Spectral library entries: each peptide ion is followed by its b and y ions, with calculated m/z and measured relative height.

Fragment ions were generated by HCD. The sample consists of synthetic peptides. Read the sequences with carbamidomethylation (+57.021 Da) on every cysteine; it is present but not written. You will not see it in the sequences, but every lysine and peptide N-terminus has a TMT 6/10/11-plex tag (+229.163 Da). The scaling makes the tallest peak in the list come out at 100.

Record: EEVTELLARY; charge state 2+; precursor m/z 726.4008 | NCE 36
182.081 Th, 4 y(1); 338.182 Th, 7 y(2); 359.213 Th, 31 b(1); 409.219 Th, 11 y(3); 488.255 Th, 46 b(2); 522.303 Th, 9 y(4); 587.324 Th, 28 b(3); 635.388 Th, 35 y(5); 635.864 Th, 40 b(9)^2; 688.371 Th, 22 b(4);
764.430 Th, 7 y(6); 817.414 Th, 100 b(5); 865.478 Th, 17 y(7); 930.498 Th, 71 b(6); 964.546 Th, 22 y(8); 1043.582 Th, 20 b(7); 1093.589 Th, 25 y(9); 1114.619 Th, 12 b(8)

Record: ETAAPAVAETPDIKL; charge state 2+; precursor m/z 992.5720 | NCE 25
359.213 Th, 15 b(1); 460.260 Th, 9 b(2); 489.360 Th, 15 y(2); 531.298 Th, 24 b(3); 602.335 Th, 100 b(4); 602.444 Th, 36 y(3); 770.425 Th, 10 b(6); 814.524 Th, 31 y(5); 869.493 Th, 20 b(7); 915.571 Th, 15 y(6);
927.025 Th, 41 b(14)^2; 940.530 Th, 10 b(8); 1044.614 Th, 8 y(7); 1069.573 Th, 11 b(9); 1115.651 Th, 16 y(8); 1170.620 Th, 13 b(10); 1214.719 Th, 5 y(9); 1382.809 Th, 42 y(11)

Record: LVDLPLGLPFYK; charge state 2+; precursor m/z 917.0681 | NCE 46
343.254 Th, 41 b(1); 376.276 Th, 18 y(1); 442.323 Th, 16 b(2); 539.339 Th, 16 y(2); 557.350 Th, 100 b(3); 670.434 Th, 17 b(4); 686.407 Th, 5 y(3); 767.486 Th, 4 b(5); 783.460 Th, 21 y(4); 880.570 Th, 3 b(6);
896.544 Th, 1 y(5); 937.592 Th, 4 b(7); 953.566 Th, 1 y(6)

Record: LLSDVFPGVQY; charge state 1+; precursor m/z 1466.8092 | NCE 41
343.254 Th, 26 b(1); 456.338 Th, 12 b(2); 543.370 Th, 9 b(3); 658.397 Th, 100 b(4); 757.466 Th, 8 b(5); 904.534 Th, 2 b(6)

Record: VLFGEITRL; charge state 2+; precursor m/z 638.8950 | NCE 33
132.102 Th, 3 y(1); 288.203 Th, 6 y(2); 329.239 Th, 100 b(1); 389.251 Th, 12 y(3); 442.323 Th, 50 b(2); 502.335 Th, 39 y(4); 573.348 Th, 74 b(8)^2; 589.391 Th, 21 b(3); 646.413 Th, 9 b(4); 688.399 Th, 19 y(6);
775.455 Th, 52 b(5); 835.467 Th, 26 y(7); 888.539 Th, 19 b(6); 948.551 Th, 45 y(8); 989.587 Th, 8 b(7)

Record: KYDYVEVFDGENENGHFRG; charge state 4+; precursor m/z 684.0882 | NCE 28
232.140 Th, 9 y(2); 258.638 Th, 7 y(4)^2; 287.148 Th, 6 y(5)^2; 344.170 Th, 11 y(6)^2; 379.209 Th, 17 y(3); 408.691 Th, 8 y(7)^2; 433.263 Th, 41 b(3)^2; 465.712 Th, 22 y(8)^2; 514.794 Th, 13 b(4)^2; 516.268 Th, 12 y(4);
558.745 Th, 22 y(10)^2; 564.329 Th, 23 b(5)^2; 573.289 Th, 22 y(5); 616.258 Th, 5 y(11)^2; 628.850 Th, 75 b(6)^2; 678.384 Th, 100 b(7)^2; 687.332 Th, 43 y(6); 689.792 Th, 8 y(12)^2; 751.918 Th, 27 b(8)^2; 809.432 Th, 58 b(9)^2;
816.375 Th, 18 y(7); 837.943 Th, 32 b(10)^2; 902.464 Th, 41 b(11)^2; 930.418 Th, 19 y(8); 959.485 Th, 11 b(12)^2; 1231.509 Th, 8 y(11)

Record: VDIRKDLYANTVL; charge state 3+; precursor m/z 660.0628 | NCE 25
444.266 Th, 100 b(2); 767.961 Th, 75 y(11)^2

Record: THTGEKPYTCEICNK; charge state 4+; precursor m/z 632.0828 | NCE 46
234.642 Th, 21 b(2)^2; 285.166 Th, 16 b(3)^2; 313.677 Th, 11 b(4)^2; 325.678 Th, 5 y(3)^2; 331.218 Th, 45 b(1); 371.554 Th, 33 b(6)^3; 376.276 Th, 79 y(1); 378.198 Th, 24 b(5)^2; 403.905 Th, 11 b(7)^3; 468.277 Th, 43 b(2);
490.319 Th, 81 y(2); 556.827 Th, 100 b(6)^2; 569.324 Th, 12 b(3); 626.346 Th, 9 b(4); 650.349 Th, 98 y(3); 686.885 Th, 18 b(8)^2; 737.409 Th, 11 b(9)^2; 755.389 Th, 35 b(5); 763.433 Th, 19 y(4); 817.424 Th, 4 b(10)^2;
892.476 Th, 5 y(5)

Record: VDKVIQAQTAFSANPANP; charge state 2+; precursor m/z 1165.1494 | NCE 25
230.114 Th, 2 y(2); 329.239 Th, 2 b(1); 398.203 Th, 27 y(4); 444.266 Th, 5 b(2); 512.246 Th, 6 y(5); 670.315 Th, 2 y(7); 721.443 Th, 2 b(9)^2; 756.961 Th, 5 b(10)^2; 817.384 Th, 2 y(8); 830.495 Th, 10 b(11)^2;
874.011 Th, 6 b(12)^2; 909.530 Th, 8 b(13)^2; 966.551 Th, 72 b(14)^2; 1013.676 Th, 5 b(5); 1015.078 Th, 8 b(15)^2; 1050.596 Th, 36 b(16)^2; 1107.618 Th, 100 b(17)^2; 1141.734 Th, 3 b(6); 1340.830 Th, 3 b(8); 1441.878 Th, 2 b(9);
1512.915 Th, 3 b(10); 1659.983 Th, 4 b(11); 1932.095 Th, 4 b(14)

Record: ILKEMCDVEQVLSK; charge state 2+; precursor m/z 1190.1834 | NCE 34
343.254 Th, 43 b(1); 376.276 Th, 100 y(1); 456.338 Th, 26 b(2); 463.308 Th, 100 y(2); 576.392 Th, 74 y(3); 674.872 Th, 14 b(7)^2; 675.460 Th, 23 y(4); 788.928 Th, 19 b(9)^2; 803.519 Th, 42 y(5); 813.596 Th, 28 b(3);
852.957 Th, 49 b(10)^2; 902.491 Th, 47 b(11)^2; 932.561 Th, 20 y(6); 942.639 Th, 25 b(4); 959.033 Th, 24 b(12)^2; 962.518 Th, 16 y(12)^2; 1002.549 Th, 11 b(13)^2; 1019.060 Th, 31 y(13)^2; 1031.630 Th, 57 y(7); 1146.657 Th, 38 y(8);
1348.737 Th, 34 b(7); 1437.728 Th, 12 y(10)

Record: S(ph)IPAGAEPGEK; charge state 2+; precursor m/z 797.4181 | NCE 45
376.276 Th, 55 y(1); 397.169 Th, 48 b(1); 505.318 Th, 8 y(2); 562.340 Th, 13 y(3); 659.393 Th, 100 y(4); 788.435 Th, 6 y(5); 859.472 Th, 2 y(6); 916.494 Th, 5 y(7); 987.531 Th, 2 y(8); 1084.584 Th, 8 y(9)

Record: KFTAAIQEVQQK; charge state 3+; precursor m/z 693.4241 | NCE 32
294.218 Th, 2 b(1)^2; 316.700 Th, 3 y(3)^2; 366.234 Th, 2 y(4)^2; 367.752 Th, 3 b(2)^2; 376.276 Th, 24 y(1); 418.276 Th, 9 b(3)^2; 453.794 Th, 19 b(4)^2; 489.313 Th, 67 b(5)^2; 494.785 Th, 2 y(6)^2; 504.334 Th, 31 y(2);
545.855 Th, 52 b(6)^2; 587.428 Th, 2 b(1); 609.884 Th, 62 b(7)^2; 632.393 Th, 42 y(3); 674.405 Th, 100 b(8)^2; 723.940 Th, 33 b(9)^2; 731.461 Th, 23 y(4); 734.497 Th, 1 b(2); 787.969 Th, 14 b(10)^2; 835.544 Th, 2 b(3);
851.998 Th, 4 b(11)^2; 860.504 Th, 18 y(5); 906.581 Th, 4 b(4); 977.618 Th, 10 b(5); 988.562 Th, 14 y(6); 1090.703 Th, 8 b(6); 1101.646 Th, 3 y(7); 1172.684 Th, 2 y(8); 1218.761 Th, 3 b(7); 1243.721 Th, 1 y(9);
1347.804 Th, 4 b(8); 1446.872 Th, 2 b(9)

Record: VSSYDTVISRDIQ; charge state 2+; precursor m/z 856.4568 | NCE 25
147.076 Th, 6 y(1); 260.160 Th, 3 y(2); 329.239 Th, 50 b(1); 416.271 Th, 13 b(2); 503.303 Th, 9 b(3); 531.289 Th, 4 y(4); 618.321 Th, 10 y(5); 666.366 Th, 8 b(4); 669.367 Th, 20 b(10)^2; 726.880 Th, 100 b(11)^2;
731.405 Th, 9 y(6); 781.393 Th, 89 b(5); 783.422 Th, 82 b(12)^2; 830.473 Th, 5 y(7); 882.441 Th, 9 b(6); 931.521 Th, 80 y(8); 981.509 Th, 17 b(7); 1046.548 Th, 6 y(9); 1094.593 Th, 18 b(8); 1181.625 Th, 4 b(9);
1209.611 Th, 5 y(10); 1296.643 Th, 6 y(11); 1383.675 Th, 24 y(12)

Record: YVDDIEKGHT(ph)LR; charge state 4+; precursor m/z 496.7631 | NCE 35
175.119 Th, 14 y(1); 288.203 Th, 17 y(2); 303.642 Th, 6 y(4)^2; 332.152 Th, 5 y(5)^2; 340.857 Th, 5 y(6)^3; 383.871 Th, 3 y(7)^3; 393.234 Th, 20 b(1); 421.565 Th, 12 y(8)^3; 459.908 Th, 3 y(9)^3; 492.302 Th, 20 b(2);
510.781 Th, 7 y(6)^2; 575.303 Th, 8 y(7)^2; 607.329 Th, 29 b(3); 661.374 Th, 9 b(7)^2; 663.297 Th, 3 y(5); 689.885 Th, 15 b(8)^2; 722.356 Th, 100 b(4); 835.440 Th, 10 b(5)